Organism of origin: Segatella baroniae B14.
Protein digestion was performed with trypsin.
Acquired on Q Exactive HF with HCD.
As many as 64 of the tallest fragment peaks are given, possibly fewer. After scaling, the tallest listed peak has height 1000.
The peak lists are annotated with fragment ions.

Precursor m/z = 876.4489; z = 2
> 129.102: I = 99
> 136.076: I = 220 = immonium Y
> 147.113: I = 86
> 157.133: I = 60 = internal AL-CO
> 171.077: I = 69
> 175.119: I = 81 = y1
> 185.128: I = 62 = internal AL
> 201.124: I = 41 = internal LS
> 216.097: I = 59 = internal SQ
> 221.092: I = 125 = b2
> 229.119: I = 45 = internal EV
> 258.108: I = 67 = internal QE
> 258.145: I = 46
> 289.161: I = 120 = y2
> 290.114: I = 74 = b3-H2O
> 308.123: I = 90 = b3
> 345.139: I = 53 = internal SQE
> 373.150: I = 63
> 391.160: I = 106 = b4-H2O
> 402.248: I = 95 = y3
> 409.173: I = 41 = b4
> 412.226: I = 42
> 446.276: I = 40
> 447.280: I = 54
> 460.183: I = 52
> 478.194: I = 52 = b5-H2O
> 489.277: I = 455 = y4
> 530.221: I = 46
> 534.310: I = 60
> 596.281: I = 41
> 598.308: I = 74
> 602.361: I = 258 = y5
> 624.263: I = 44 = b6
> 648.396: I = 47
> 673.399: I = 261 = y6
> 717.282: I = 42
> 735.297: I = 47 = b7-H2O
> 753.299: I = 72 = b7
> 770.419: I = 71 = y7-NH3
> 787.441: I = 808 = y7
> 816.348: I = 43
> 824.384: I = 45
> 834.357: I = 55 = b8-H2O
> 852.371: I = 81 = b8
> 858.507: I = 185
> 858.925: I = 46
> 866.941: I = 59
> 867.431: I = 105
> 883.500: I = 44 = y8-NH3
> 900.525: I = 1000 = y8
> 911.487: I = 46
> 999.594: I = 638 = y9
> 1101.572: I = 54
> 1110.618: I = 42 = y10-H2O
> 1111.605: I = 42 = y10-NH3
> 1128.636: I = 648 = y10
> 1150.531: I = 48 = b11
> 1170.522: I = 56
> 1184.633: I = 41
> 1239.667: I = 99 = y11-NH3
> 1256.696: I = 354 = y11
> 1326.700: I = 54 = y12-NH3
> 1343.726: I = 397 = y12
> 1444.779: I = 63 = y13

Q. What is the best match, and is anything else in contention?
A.
* YGSTSQEVINALSINR, secure

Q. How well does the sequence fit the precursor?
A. By calculation the m/z is 876.4498, which means an error of -1.0 ppm.